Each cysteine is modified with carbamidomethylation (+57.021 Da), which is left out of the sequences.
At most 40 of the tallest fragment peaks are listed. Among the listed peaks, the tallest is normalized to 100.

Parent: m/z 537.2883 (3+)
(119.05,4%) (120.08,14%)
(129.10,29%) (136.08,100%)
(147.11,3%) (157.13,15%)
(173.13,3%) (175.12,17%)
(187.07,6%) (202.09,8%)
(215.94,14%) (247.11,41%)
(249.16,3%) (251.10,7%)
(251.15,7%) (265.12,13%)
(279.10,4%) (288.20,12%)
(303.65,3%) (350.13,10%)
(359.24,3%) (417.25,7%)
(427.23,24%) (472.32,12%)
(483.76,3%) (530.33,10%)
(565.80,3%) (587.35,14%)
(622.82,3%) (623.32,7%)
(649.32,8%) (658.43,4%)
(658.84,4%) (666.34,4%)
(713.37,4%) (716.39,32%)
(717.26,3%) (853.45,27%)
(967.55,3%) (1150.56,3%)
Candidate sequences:
  AIKFDDFDKLEIR, 99%
Modifications: none
Elemental formula: C74H116N18O22
Calculated monoisotopic mass: 1608.8512 Da
Precursor error: -5.0 ppm
Matched intensity: 19%
Bonds covered: 8 of 12
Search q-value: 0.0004
Protein: Methionine--tRNA ligase (metG, A0AAX1K2M5)
Taxon: Streptococcus mutans
Ion assignments:
| m/z | ion |
|---|---|
| 175.12 | y(1)+ |
| 288.20 | y(2)+ |
| 417.25 | y(3)+ |
| 530.33 | y(4)+ |
| 658.43 | y(5)+ |
| 1150.56 | y(9)+ |
| 649.32 | y(10)++ |
| 713.37 | y(11)++ |
| 157.13 | a(2)+ |
| 120.08 | imm(F) |
Probably mixed in: EYADYLHEDLAIR [z=3] - y(3)+ 359.24, y(4)+ 472.32, y(5)+ 587.35, y(6)+ 716.39, y(7)+ 853.45

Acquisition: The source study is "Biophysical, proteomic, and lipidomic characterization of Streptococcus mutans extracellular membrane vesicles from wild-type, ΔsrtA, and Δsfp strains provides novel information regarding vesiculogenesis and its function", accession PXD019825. Sample organism: Streptococcus mutans serotype C. Conditions of this sample: material: cytoplasmic membrane; medium: Terleckyj defined medium; genotype: srtA deletion. The protease used was trypsin. Which instrument? Q Exactive HF.